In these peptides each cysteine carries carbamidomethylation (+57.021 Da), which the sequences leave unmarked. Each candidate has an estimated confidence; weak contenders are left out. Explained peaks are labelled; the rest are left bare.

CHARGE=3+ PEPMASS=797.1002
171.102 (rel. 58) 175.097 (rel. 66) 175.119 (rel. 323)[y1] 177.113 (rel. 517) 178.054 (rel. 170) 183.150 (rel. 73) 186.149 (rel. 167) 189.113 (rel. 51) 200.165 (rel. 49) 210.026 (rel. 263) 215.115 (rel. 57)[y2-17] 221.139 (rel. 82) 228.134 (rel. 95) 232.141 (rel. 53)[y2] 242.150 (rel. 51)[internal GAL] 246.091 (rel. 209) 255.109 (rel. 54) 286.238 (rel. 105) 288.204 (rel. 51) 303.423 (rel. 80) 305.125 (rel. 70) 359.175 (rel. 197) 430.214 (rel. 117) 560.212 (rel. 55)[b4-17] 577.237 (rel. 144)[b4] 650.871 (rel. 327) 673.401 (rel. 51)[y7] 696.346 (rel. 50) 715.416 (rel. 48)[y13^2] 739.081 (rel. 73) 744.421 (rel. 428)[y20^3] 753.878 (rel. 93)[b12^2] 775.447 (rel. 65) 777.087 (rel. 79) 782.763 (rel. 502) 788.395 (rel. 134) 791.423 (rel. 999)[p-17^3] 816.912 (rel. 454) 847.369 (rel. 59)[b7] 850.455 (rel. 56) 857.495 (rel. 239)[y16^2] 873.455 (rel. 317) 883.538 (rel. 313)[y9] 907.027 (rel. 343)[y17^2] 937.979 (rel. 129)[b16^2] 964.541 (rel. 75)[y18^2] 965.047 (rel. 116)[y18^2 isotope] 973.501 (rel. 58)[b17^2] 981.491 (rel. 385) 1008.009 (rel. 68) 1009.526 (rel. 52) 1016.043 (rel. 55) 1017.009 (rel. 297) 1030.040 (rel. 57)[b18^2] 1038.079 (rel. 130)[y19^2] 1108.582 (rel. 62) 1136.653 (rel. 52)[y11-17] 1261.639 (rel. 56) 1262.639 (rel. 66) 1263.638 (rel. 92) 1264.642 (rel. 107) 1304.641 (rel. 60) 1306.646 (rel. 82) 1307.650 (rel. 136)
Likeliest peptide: [Carbamyl]-DRFDVGNLYLNRPITGALVGR (confidence 60%)

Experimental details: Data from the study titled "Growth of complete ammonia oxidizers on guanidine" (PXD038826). The sample analysed here came from Candidatus Nitrospira inopinata. For digestion, trypsin was used. Fragment spectra were generated by HCD and measured on Q Exactive HF.